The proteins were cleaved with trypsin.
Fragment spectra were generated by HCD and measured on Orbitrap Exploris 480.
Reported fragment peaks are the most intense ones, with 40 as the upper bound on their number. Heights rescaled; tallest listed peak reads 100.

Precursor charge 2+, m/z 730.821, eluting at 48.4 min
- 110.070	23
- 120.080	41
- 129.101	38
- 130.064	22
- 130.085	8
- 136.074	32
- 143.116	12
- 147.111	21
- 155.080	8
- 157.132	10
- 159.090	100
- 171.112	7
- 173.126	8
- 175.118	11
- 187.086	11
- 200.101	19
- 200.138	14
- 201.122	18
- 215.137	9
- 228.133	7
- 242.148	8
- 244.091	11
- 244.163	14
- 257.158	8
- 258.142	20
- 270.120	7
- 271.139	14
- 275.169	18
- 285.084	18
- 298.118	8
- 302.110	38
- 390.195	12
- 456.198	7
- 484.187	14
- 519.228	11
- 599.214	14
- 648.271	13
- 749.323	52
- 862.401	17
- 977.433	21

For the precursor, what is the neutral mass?
First m/z − 1.00728, then × 2: 1459.627 Da.

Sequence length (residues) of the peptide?
11 residues in total.

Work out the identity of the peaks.
y1-H2O 129.101
y1-NH3 130.085
y1 147.111
immonium W 159.090
int(IT) 215.137
int(DQ) 244.091
y2-H2O 257.158
y2-NH3 258.142
a2 270.120
y2 275.169
b2 298.118
int(WD) 302.110
y3 390.195
a3 456.198
b3 484.187
y4 519.228
b4 599.214
y5 648.271
y6 749.323
y7 862.401
y8 977.433

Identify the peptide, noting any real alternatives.
[Gln->pyro-Glu]-QWWDITEEDQK
ID confidence: 99%

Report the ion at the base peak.
The m/z 159.090 peak is immonium W, meaning the immonium ion of tryptophan.